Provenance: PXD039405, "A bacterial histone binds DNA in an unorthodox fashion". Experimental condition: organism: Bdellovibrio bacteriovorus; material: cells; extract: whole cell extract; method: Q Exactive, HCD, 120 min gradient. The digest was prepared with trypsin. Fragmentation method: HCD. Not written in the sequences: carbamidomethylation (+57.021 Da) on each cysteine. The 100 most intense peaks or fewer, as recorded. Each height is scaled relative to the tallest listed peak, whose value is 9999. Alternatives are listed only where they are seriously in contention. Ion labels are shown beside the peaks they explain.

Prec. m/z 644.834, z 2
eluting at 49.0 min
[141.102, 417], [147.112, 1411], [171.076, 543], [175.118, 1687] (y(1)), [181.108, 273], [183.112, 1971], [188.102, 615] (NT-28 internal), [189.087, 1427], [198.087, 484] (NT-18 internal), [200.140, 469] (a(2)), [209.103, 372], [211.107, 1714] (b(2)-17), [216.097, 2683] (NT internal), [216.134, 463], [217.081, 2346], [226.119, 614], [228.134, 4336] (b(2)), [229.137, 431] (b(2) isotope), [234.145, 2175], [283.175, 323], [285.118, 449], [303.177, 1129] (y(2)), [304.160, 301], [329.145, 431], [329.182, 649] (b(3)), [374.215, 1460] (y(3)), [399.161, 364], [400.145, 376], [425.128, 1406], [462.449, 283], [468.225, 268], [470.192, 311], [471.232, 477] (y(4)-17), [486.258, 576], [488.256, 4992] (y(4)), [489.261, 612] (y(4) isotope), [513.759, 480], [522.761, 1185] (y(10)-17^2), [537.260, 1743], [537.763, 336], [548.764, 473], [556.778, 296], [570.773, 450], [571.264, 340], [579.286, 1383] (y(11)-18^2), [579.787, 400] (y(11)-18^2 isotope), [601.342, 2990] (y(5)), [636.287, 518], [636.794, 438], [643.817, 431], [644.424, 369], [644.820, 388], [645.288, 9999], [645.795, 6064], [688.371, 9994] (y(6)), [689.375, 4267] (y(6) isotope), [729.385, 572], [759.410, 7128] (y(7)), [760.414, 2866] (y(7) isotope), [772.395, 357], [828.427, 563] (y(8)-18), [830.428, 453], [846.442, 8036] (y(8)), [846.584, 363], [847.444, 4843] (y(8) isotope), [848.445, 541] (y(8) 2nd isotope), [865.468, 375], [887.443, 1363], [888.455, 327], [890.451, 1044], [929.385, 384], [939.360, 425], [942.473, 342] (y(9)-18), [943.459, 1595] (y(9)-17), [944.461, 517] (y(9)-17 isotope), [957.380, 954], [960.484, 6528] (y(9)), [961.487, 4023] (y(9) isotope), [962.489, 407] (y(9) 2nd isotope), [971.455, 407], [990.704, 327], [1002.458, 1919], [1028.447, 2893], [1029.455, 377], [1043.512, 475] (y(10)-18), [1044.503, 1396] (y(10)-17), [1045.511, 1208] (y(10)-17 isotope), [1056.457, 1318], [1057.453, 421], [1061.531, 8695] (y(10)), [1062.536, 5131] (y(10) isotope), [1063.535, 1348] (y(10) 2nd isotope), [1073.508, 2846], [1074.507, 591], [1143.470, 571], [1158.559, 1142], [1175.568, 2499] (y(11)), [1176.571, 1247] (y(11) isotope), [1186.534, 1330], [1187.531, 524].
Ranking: {"INTNSASLNAQR": 0.99}
Calculated mass: 1287.6531 Da
Matched intensity: 63%
Bond coverage: 11 of 11
Species: Bdellovibrio bacteriovorus
Neutral mass: 1287.653 Da